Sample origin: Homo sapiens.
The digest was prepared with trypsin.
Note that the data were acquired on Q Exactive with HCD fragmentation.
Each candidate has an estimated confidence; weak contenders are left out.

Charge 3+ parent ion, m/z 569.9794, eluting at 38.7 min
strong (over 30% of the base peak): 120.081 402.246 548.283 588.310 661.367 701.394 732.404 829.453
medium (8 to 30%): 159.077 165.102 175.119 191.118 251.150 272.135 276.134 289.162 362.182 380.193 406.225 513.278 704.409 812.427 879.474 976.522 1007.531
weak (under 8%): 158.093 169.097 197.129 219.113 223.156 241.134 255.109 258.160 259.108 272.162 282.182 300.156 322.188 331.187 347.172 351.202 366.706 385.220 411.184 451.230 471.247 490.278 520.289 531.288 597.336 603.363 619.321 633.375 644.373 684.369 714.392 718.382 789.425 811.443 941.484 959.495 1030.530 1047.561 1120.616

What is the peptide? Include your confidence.
HLEPALAFQLE(cam)LNR (prob. 90%)

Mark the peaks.
immonium F 120.081
y1-NH3+ 158.093
internal PA 169.097
y1+ 175.119
internal AF-CO 191.118
internal AF 219.113
a2+ 223.156
b2+ 251.150
y2-NH3+ 272.135
internal LE(cam)-CO 272.162
internal FQ 276.134
internal PAL 282.182
y2+ 289.162
internal LE(cam) 300.156
b6++ 331.187
internal AFQ 347.172
y5++ 351.202
b3-H2O+ 362.182
b7++ 366.706
b3+ 380.193
y3-NH3+ 385.220
y3+ 402.246
y6-H2O++ 406.225
a5+ 520.289
b5+ 548.283
y4+ 588.310
a6+ 633.375
b6+ 661.367
y5-NH3+ 684.369
y5+ 701.394
a7+ 704.409
b7-H2O+ 714.392
b7+ 732.404
y6-H2O+ 811.443
y6-NH3+ 812.427
y6+ 829.453
b8+ 879.474
y7-NH3+ 959.495
y7+ 976.522
b9+ 1007.531
y8-NH3+ 1030.530
y8+ 1047.561
b10+ 1120.616